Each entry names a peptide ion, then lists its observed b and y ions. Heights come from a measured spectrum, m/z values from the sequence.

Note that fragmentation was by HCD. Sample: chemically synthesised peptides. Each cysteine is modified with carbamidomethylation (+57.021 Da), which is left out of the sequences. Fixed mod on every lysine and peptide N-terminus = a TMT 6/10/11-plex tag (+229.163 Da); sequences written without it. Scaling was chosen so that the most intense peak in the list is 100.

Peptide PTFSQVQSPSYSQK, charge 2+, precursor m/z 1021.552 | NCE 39
327.223 4 b1
376.276 79 y1
428.271 61 b2
504.334 37 y2
575.339 49 b3
591.366 63 y3
662.371 52 b4
754.430 24 y4
790.430 100 b5
841.462 10 y5
889.498 50 b6
938.514 87 y6
1017.557 45 b7
1025.547 41 y7
1104.589 27 b8
1153.605 20 y8
1252.673 11 y9
1288.673 4 b10
1380.732 4 y10
1451.737 2 b11
1467.764 4 y11

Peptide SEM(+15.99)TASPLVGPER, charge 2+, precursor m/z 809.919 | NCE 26
175.119 100 y1
446.245 100 b2
458.236 100 y4
767.441 50 y7
852.397 50 b6
854.473 50 y8
925.510 100 y9
1161.602 100 b9

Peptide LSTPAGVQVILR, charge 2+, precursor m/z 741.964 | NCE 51
175.119 95 y1
288.203 15 y2
343.254 70 b1
401.287 11 y3
430.286 62 b2
500.355 6 y4
531.334 77 b3
628.414 7 y5
699.424 29 b5
727.482 2 y6
756.445 100 b6
784.504 4 y7
855.514 22 b7
952.594 10 y9
983.572 6 b8
1140.674 2 y11

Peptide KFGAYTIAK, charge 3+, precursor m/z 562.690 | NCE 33
294.218 14 b1^2
367.752 13 b2^2
376.276 31 y1
396.263 21 b3^2
431.781 51 b4^2
447.313 77 y2
513.313 64 b5^2
560.397 45 y3
563.837 100 b6^2
587.428 6 b1
620.379 39 b7^2
655.897 26 b8^2
661.445 35 y4
734.497 1 b2
791.518 1 b3
824.508 16 y5
862.555 5 b4
895.545 3 y6
952.567 5 y7
1025.618 2 b5
1099.635 5 y8
1126.666 4 b6
1239.750 2 b7

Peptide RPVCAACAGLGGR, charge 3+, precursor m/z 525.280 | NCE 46
175.119 100 y1
193.639 8 b1^2
232.140 7 y2
289.162 26 y3
291.700 8 b3^2
371.715 32 b4^2
386.271 14 b1
402.246 16 y4
407.234 26 b5^2
442.752 38 b6^2
459.267 59 y5
483.324 4 b2
522.768 54 b7^2
530.305 60 y6
558.286 15 b8^2
582.393 8 b3
586.797 34 b9^2
690.335 50 y7
742.423 5 b4
761.372 29 y8
813.460 8 b5
832.409 16 y9
884.497 12 b6
992.440 20 y10
1091.508 4 y11
1172.587 9 b9
1188.561 19 y12

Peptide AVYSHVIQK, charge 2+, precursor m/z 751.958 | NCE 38
301.207 84 b1
376.276 100 y1
394.219 12 b5^2
400.276 94 b2
443.753 12 b6^2
504.334 84 y2
552.324 3 y7^2
563.339 56 b3
617.418 100 y3
650.371 50 b4
716.487 56 y4
787.430 84 b5
853.546 28 y5
886.498 66 b6
940.578 28 y6
999.582 28 b7
1103.641 28 y7
1127.641 12 b8
1202.709 16 y8

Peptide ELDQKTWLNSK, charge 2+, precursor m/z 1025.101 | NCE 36
359.213 41 b1
376.276 36 y1
463.308 45 y2
472.297 17 b2
536.824 3 b5^2
577.351 52 y3
587.324 100 b3
667.913 10 y7^2
680.387 11 b7^2
690.435 36 y4
715.382 15 b4
731.943 88 y8^2
736.929 10 b8^2
789.456 14 y9^2
793.951 11 b9^2
837.467 5 b10^2
845.998 31 y10^2
876.514 35 y5
977.562 45 y6
1072.640 35 b5
1173.688 28 b6
1334.820 12 y7
1359.767 23 b7
1462.878 24 y8
1472.851 20 b8
1577.905 9 y9
1586.894 13 b9
1673.926 5 b10
1690.989 7 y10

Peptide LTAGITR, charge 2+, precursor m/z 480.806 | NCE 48
175.119 92 y1
276.167 13 y2
343.254 37 b1
389.251 5 y3
444.302 32 b2
446.272 8 y4
515.339 40 b3
517.309 11 y5
572.361 100 b4
618.357 13 y6
685.445 6 b5

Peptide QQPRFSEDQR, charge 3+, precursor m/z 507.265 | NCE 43
120.081 10 imm. F
175.119 23 y1
303.178 100 y2
358.229 19 b1
370.224 8 b4^2
418.204 4 y3
443.758 1 b5^2
486.287 25 b2
517.754 2 y8^2
547.247 2 y4
551.796 11 b7^2
583.340 1 b3
609.309 42 b8^2
634.279 8 y5
673.339 3 b9^2
781.348 7 y6

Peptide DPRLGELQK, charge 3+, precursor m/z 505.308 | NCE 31
345.197 58 b1
376.276 2 y1
449.253 2 b6^2
504.334 2 y2
585.364 100 y8^2
617.418 2 y3

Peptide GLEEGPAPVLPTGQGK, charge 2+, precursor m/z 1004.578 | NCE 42
287.192 59 b1
376.276 24 y1
400.276 51 b2
433.297 49 y2
529.318 82 b3
561.356 12 y3
618.377 31 y4
658.361 68 b4
715.382 67 b5
719.425 13 y5
812.435 25 b6
816.478 100 y6
883.472 55 b7
929.562 20 y7
980.525 9 b8
1028.630 2 y8
1079.593 19 b9
1125.683 11 y9
1192.677 7 b10

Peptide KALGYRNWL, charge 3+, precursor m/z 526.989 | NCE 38
132.102 28 y1
294.218 72 b1^2
318.181 21 y2
329.736 85 b2^2
386.278 79 b3^2
414.789 90 b4^2
432.224 5 y3
496.321 100 b5^2
574.371 26 b6^2
587.428 8 b1
588.325 8 y4
631.393 15 b7^2
724.432 5 b8^2
751.389 8 y5
808.410 59 y6
921.494 26 y7
991.634 5 b5
992.531 49 y8

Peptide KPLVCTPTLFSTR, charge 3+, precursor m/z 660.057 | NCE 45
175.119 100 y1
276.167 14 y2
294.218 67 b1^2
342.744 34 b2^2
363.199 22 y3
399.286 95 b3^2
448.820 48 b4^2
510.267 27 y4
528.836 55 b5^2
579.359 33 b6^2
587.428 77 b1
623.351 28 y5
678.410 10 b8^2
684.481 6 b2
724.399 27 y6
797.565 14 b3
821.452 79 y7
896.633 13 b4
922.499 15 y8
1056.664 5 b5
1082.530 34 y9
1157.712 5 b6
1181.598 17 y10
1294.682 8 y11
1391.735 34 y12

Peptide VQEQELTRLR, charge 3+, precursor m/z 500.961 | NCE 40
175.119 91 y1
222.656 3 y3^2
273.180 7 y4^2
288.203 26 y2
329.239 80 b1
329.722 58 y5^2
394.243 7 y6^2
444.304 5 y3
457.297 100 b2
458.272 48 y7^2
522.793 8 y8^2
545.352 11 y4
586.340 81 b3
586.823 37 y9^2
607.341 33 b8^2
658.436 12 y5
714.398 36 b4
787.478 6 y6
843.441 29 b5
915.537 3 y7
956.525 4 b6
1044.580 3 y8
1057.573 4 b7